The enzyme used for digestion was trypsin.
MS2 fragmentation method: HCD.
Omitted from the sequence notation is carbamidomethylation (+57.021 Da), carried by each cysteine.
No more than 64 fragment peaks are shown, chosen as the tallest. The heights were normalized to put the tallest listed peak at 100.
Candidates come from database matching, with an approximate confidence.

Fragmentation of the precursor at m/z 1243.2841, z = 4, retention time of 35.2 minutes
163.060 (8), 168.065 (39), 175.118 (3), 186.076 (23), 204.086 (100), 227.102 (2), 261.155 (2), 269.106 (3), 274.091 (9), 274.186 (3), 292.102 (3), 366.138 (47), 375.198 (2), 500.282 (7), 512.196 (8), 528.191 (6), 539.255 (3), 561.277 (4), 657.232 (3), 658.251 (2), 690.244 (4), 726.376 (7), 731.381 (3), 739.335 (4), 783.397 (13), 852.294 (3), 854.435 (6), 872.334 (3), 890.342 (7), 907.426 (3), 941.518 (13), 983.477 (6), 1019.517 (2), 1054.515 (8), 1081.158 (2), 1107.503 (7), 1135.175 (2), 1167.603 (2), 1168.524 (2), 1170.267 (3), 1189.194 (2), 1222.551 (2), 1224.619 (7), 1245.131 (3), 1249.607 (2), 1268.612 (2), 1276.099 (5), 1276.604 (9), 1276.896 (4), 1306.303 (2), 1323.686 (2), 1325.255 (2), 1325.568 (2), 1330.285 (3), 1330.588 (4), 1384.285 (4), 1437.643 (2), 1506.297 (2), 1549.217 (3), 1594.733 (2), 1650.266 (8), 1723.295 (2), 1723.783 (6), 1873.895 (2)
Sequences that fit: {"MHYDQSQPPYYNVTAM[Oxidation]NVPIAVWNGGK carrying about 1874 Da of N-glycan of unsettled composition": 0.90}
Observed mass: 4969.107 Da
Peak identities:
163.060 8 ?
168.065 39 ox HexNAc-2H2O
175.118 3 ?
186.076 23 ox HexNAc-H2O
204.086 100 ox HexNAc
227.102 2 ?
261.155 2 y3
269.106 3 b2
274.091 9 ?
274.186 3 ?
292.102 3 ?
366.138 47 ox HexHexNAc
375.198 2 y4
500.282 7 ?
512.196 8 ox HexHexNAcFuc
528.191 6 ox Hex2HexNAc
539.255 3 ?
561.277 4 y5
657.232 3 ?
658.251 2 ?
690.244 4 ?
726.376 7 ?
731.381 3 y7
739.335 4 ?
783.397 13 ?
852.294 3 ?
854.435 6 ?
872.334 3 b7-H2O
890.342 7 b7
907.426 3 ?
941.518 13 y9
983.477 6 ?
1019.517 2 ?
1054.515 8 ?
1081.158 2 ?
1107.503 7 ?
1135.175 2 ?
1167.603 2 ?
1168.524 2 ?
1170.267 3 ?
1189.194 2 ?
1222.551 2 ?
1224.619 7 ?
1245.131 3 ?
1249.607 2 ?
1268.612 2 ?
1276.099 5 ?
1276.604 9 ?
1276.896 4 ?
1306.303 2 ?
1323.686 2 ?
1325.255 2 ?
1325.568 2 ?
1330.285 3 ?
1330.588 4 ?
1384.285 4 ?
1437.643 2 ?
1506.297 2 ?
1549.217 3 ?
1594.733 2 ?
1650.266 8 Y1++
1723.295 2 Y1+Fuc++
1723.783 6 Y1+Fuc++ 13C
1873.895 2 ?